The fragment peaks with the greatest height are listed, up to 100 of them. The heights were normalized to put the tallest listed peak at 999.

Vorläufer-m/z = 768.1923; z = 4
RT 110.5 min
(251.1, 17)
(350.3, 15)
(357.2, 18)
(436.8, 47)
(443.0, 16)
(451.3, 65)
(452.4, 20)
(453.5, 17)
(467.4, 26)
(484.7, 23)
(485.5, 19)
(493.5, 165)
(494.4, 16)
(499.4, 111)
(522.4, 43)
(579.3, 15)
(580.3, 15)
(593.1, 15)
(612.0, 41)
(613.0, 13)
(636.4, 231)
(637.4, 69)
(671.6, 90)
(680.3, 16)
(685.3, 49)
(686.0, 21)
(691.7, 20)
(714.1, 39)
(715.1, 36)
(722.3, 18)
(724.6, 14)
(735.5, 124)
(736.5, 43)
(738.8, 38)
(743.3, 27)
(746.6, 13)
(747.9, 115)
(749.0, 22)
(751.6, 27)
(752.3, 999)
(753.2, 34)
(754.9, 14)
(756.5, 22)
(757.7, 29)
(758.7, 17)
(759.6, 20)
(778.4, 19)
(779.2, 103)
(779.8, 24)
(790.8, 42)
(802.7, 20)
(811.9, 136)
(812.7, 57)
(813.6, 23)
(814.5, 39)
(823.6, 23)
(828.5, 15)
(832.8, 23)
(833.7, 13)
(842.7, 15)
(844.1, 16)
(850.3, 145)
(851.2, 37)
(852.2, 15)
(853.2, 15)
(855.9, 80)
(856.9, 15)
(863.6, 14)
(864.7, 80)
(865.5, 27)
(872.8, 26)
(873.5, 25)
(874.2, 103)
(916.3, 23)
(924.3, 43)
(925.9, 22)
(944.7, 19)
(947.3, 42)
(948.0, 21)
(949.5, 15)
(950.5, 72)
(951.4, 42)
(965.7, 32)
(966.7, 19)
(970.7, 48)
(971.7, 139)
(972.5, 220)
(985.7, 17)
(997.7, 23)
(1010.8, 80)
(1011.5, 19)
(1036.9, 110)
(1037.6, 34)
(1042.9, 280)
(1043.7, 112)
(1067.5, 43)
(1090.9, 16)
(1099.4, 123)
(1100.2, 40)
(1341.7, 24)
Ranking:
#1 (tmtpro)-M(ox)K(tmtpro)LPQFGISTPGSDLHVNAK(tmtpro) with an M+1 precursor (prob. 80%)
#2 (tmtpro)-M(ox)K(tmtpro)LPQ(deam)FGISTPGSDLHVNAK(tmtpro) (prob. 5%)
Peak annotations (best match):
1042.9  b14++
636.4  y3
493.5  y6++
850.3  y14++ or b18+++
811.9  b17+++
735.5  y4
1099.4  b15++
499.4  b3++
1036.9  y17++
779.2  b16+++
671.6  y10++
855.9  b10-H2O++ or b10-NH3++
864.7  b10++
637.4  y3 13C
451.3  y1
436.8  y5++
522.4  y2
736.5  y4 13C
612.0  b5++
1341.7  y10
997.7  b3

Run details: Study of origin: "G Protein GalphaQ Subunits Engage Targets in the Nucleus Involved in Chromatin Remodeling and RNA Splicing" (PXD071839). Sample organism: Homo sapiens. Experimental condition: strain: HEK293A; material: cells; extract: streptavidin pulldown of biotinylated proteins; multiplexed conditions: Galphaq(Q209L)-TurboID, Galphaq(wild type)-TurboID, TurboID-CaaX control. Proteolysis: trypsin. The peptide ions were fragmented by CID; the mass spectrometer was Orbitrap Fusion. Low-resolution MS/MS; allow 0.5 m/z on fragment masses.